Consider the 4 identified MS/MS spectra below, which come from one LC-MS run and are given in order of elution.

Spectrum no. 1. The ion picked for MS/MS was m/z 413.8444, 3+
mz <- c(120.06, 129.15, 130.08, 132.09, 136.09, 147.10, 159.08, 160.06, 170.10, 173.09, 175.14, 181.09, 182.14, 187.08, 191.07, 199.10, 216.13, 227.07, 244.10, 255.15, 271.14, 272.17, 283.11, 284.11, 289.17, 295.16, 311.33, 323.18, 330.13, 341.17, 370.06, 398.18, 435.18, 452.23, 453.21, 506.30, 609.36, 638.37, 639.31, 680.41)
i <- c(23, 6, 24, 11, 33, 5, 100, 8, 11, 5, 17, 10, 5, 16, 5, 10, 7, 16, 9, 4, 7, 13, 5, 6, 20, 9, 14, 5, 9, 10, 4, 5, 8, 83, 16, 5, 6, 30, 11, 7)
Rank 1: EDGGGWWYNR
Confidence in the match: probable
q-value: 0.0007
Annotated peaks:
* 136.09 = Y immonium
* 159.08 = W immonium
* 175.14 = y1
* 227.07 = b2-H2O or y3^2
* 271.14 = y2-H2O
* 272.17 = y2-NH3
* 284.11 = b3-H2O
* 289.17 = y2
* 341.17 = b4-H2O
* 398.18 = b5-H2O
* 435.18 = y3-NH3
* 452.23 = y3
* 453.21 = y3 isotope
* 638.37 = y4
* 639.31 = y4 isotope

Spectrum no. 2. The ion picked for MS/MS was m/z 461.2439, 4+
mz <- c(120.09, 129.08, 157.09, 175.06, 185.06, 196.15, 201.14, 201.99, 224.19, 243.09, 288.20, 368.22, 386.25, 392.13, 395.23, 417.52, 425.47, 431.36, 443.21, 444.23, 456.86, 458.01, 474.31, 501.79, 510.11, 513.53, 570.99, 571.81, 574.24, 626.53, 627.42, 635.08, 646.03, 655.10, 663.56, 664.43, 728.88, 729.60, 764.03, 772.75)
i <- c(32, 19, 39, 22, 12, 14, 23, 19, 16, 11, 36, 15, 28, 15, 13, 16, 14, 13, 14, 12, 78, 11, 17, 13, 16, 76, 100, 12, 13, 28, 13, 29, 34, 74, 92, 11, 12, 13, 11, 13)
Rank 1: ALNSMGQDLERPLELR
Confidence in the match: confident
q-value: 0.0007
Annotated peaks:
* 157.09 = a2 or y1-H2O
* 175.06 = y1
* 185.06 = b2
* 288.20 = y2
* 368.22 = b4-H2O
* 386.25 = b4
* 513.53 = y8^2
* 570.99 = y9^2
* 574.24 = b6
* 635.08 = y10^2
* 663.56 = y11^2
* 728.88 = y12^2
* 772.75 = y13^2

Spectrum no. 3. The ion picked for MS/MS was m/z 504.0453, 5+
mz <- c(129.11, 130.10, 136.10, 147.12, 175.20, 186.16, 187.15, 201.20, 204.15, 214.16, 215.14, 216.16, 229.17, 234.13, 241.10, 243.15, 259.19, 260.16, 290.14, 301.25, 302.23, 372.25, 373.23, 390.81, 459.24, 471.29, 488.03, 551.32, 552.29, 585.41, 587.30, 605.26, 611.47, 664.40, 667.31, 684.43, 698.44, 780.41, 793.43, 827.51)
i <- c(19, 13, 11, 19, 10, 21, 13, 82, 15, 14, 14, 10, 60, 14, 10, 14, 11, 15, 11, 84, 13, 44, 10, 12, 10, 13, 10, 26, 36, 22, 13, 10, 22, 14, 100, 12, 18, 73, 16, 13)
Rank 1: EEMSQLTGQNSGDVNVEINVAPGK
Confidence in the match: probable
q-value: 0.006
Annotated peaks:
* 129.11 = y1-H2O
* 147.12 = y1
* 186.16 = y2-H2O
* 204.15 = y2
* 241.10 = b2-H2O
* 259.19 = b2
* 301.25 = y3
* 372.25 = y4
* 373.23 = y4 isotope
* 459.24 = b4-H2O
* 471.29 = y5
* 585.41 = y6
* 587.30 = b5-H2O
* 605.26 = b5
* 698.44 = y7
* 827.51 = y8

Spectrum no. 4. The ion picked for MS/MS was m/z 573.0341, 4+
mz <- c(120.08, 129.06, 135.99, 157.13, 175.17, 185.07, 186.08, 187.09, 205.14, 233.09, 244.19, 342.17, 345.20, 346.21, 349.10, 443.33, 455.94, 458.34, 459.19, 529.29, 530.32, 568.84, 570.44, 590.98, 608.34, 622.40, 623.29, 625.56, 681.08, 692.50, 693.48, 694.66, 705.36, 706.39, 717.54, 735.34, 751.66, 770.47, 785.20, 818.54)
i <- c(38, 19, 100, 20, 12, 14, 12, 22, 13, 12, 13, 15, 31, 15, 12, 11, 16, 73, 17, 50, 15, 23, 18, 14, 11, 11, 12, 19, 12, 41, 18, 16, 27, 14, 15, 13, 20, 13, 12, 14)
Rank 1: TMNNFLDREQYGQYALAVR
Confidence in the match: confident
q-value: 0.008
Annotated peaks:
* 120.08 = F immonium
* 135.99 = Y immonium
* 157.13 = y1-H2O
* 175.17 = y1
* 205.14 = a2
* 233.09 = b2
* 345.20 = y3
* 458.34 = y4
* 459.19 = y4 isotope
* 529.29 = y5
* 530.32 = y5 isotope
* 568.84 = parent-H2O^4
* 608.34 = b5
* 625.56 = b10^2
* 692.50 = y6
* 693.48 = y6 isotope
* 735.34 = b12^2
* 785.20 = y13^2

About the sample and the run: The sample was taken from Homo sapiens. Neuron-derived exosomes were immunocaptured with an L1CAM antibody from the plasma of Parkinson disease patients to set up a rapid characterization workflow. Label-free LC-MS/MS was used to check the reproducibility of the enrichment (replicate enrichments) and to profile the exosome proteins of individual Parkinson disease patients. Recorded for this sample: material: neuron-derived exosomes from blood plasma; clinical group: Parkinson disease; extract: L1CAM immunocapture, S-trap tryptic digest. Protease for the digest: trypsin. Measured on Orbitrap Fusion (HCD). Fragment masses are of low resolution, good to about 0.5 m/z.